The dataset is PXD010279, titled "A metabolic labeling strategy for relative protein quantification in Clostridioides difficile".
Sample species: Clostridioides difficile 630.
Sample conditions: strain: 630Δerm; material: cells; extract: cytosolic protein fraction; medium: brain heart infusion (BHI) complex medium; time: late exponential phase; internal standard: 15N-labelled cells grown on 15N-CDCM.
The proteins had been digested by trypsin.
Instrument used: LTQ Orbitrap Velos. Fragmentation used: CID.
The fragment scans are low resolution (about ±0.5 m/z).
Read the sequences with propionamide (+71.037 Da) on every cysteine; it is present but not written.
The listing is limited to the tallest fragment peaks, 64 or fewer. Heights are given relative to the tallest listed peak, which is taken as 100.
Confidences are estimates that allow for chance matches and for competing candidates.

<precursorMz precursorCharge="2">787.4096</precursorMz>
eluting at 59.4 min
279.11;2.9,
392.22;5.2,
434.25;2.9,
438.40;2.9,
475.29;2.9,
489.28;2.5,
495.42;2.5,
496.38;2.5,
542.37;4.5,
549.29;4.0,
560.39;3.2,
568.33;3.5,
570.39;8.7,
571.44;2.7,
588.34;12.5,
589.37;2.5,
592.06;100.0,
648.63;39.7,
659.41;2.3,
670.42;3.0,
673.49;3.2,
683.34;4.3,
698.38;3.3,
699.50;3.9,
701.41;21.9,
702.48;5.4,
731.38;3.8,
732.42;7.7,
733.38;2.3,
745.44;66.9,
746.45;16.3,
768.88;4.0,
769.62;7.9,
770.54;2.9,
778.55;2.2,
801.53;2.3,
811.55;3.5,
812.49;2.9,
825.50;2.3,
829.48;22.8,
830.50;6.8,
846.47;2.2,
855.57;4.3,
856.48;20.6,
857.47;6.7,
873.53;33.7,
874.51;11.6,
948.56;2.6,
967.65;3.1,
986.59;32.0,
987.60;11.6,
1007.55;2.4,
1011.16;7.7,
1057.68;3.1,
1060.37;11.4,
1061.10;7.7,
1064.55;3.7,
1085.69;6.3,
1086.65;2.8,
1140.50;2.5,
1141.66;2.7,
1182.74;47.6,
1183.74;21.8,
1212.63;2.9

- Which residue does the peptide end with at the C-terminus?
  Lysine, written K.

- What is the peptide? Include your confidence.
  YDLPVIQPVDETGK
Match confidence: 0.99

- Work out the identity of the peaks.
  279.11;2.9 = b(2),
392.22;5.2 = b(3),
434.25;2.9 = y(4),
438.40;2.9 = none,
475.29;2.9 = none,
489.28;2.5 = b(4),
495.42;2.5 = none,
496.38;2.5 = none,
542.37;4.5 = none,
549.29;4.0 = y(5),
560.39;3.2 = a(5),
568.33;3.5 = none,
570.39;8.7 = b(5)-H2O,
571.44;2.7 = b(5)-H2O isotope,
588.34;12.5 = b(5),
589.37;2.5 = b(5) isotope,
592.06;100.0 = y(11) 2+,
648.63;39.7 = y(12) 2+,
659.41;2.3 = none,
670.42;3.0 = none,
673.49;3.2 = a(6),
683.34;4.3 = none,
698.38;3.3 = none,
699.50;3.9 = none,
701.41;21.9 = b(6),
702.48;5.4 = b(6) isotope,
731.38;3.8 = none,
732.42;7.7 = none,
733.38;2.3 = none,
745.44;66.9 = y(7),
746.45;16.3 = y(7) isotope,
768.88;4.0 = none,
769.62;7.9 = none,
770.54;2.9 = none,
778.55;2.2 = prec-H2O 2+,
801.53;2.3 = a(7),
811.55;3.5 = b(7)-H2O,
812.49;2.9 = none,
825.50;2.3 = none,
829.48;22.8 = b(7),
830.50;6.8 = b(7) isotope,
846.47;2.2 = none,
855.57;4.3 = y(8)-H2O,
856.48;20.6 = y(8)-NH3,
857.47;6.7 = y(8)-NH3 isotope,
873.53;33.7 = y(8),
874.51;11.6 = y(8) isotope,
948.56;2.6 = none,
967.65;3.1 = none,
986.59;32.0 = y(9),
987.60;11.6 = y(9) isotope,
1007.55;2.4 = b(9)-H2O,
1011.16;7.7 = none,
1057.68;3.1 = none,
1060.37;11.4 = none,
1061.10;7.7 = none,
1064.55;3.7 = none,
1085.69;6.3 = y(10),
1086.65;2.8 = y(10) isotope,
1140.50;2.5 = none,
1141.66;2.7 = none,
1182.74;47.6 = y(11),
1183.74;21.8 = y(11) isotope,
1212.63;2.9 = none

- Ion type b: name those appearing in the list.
  b2, b3, b4, b5, b6 and b7.

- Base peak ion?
  The peak at m/z 592.06 is assigned to y(11) 2+, which represents the last 11 residues (PVIQPVDETGK), charge 2+.

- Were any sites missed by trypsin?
  There are none.

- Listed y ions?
  y4, y5, y7, y8, y9, y10, y11 and y12.